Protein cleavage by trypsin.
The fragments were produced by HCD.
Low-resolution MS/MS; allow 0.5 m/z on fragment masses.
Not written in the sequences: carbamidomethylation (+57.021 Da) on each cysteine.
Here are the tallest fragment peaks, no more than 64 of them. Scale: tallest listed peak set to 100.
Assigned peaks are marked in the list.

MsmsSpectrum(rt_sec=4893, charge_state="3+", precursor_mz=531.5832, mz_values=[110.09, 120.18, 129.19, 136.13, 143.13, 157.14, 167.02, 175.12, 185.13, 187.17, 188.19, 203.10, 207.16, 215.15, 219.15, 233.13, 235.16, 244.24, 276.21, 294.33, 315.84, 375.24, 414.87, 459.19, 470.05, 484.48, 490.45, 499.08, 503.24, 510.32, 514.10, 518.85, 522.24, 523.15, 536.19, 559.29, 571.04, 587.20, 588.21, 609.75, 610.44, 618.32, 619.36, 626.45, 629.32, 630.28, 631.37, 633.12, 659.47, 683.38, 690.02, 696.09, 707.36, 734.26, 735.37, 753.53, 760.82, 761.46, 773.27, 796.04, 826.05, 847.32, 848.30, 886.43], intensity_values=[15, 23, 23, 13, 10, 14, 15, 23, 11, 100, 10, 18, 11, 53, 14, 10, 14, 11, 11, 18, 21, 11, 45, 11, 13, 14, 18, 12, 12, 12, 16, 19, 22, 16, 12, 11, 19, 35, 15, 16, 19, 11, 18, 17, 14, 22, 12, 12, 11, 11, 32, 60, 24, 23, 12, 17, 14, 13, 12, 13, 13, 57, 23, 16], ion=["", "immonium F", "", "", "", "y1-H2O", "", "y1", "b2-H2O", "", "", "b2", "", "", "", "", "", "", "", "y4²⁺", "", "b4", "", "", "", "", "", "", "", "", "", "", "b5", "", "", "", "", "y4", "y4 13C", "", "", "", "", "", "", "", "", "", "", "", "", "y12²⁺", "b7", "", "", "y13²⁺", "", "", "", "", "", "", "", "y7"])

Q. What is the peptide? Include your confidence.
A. SDGDFGKGLEPWER
How sure: 99%

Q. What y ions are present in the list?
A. y1, y4, y7, y12 and y13.

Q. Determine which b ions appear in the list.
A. b2, b4, b5 and b7.

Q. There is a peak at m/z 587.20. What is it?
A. The peak at m/z 587.20 is assigned to y4, which represents the last 4 residues (PWER), charge 1+.

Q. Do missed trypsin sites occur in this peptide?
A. 1 found, after K7.